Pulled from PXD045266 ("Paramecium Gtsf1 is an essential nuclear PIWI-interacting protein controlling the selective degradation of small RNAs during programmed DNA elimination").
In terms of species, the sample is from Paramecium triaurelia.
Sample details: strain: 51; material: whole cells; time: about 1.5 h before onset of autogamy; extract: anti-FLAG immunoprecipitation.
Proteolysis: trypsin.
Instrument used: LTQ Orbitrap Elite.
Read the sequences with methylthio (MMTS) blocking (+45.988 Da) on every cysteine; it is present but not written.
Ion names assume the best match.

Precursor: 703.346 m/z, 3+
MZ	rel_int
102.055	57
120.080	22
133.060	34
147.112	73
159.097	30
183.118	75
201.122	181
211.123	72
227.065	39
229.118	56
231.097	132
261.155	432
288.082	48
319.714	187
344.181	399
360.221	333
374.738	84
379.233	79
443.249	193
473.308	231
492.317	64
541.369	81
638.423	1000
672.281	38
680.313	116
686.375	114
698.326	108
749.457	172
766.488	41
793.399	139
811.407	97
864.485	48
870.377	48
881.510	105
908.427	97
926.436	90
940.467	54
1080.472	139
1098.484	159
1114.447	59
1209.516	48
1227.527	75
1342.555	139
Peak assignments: y1 +K at 147.112 | y5 at 541.369 | y6 +P at 638.423 | y6++ at 319.714 | y7 +Q at 766.488 | y8 +D at 881.510 | y17++ at 940.467 | b2 +EV at 229.118 | b6 at 698.326 | b7 +L at 811.407 | b8 +D at 926.436 | b10 +GD at 1098.484 | b11 +E at 1227.527 | b12 +D at 1342.555 | y7-NH3 at 749.457 | y8-NH3 at 864.485 | b6-H2O at 680.313 | b7-H2O at 793.399 | b8-H2O at 908.427 | b10-H2O at 1080.472 | b11-H2O at 1209.516 | a1 at 102.055 | a2 at 201.122 | internal-DGD at 288.082 | internal-PAPI at 379.233 | internal-PAPII at 492.317 | imm F at 120.080
Peptide: EVGQHFLDGDEDQPAPIIK - 99%
Modified residues: none
Elemental formula: C93H142N24O32
Calculated monoisotopic mass: 2107.0222 Da
Matched intensity: 60%
Protein match: RNA helicase (POCTA_138.1.T0130211, A0A8S1SRF8)
Protein positions: 318-336
Observed mass: 2107.016 Da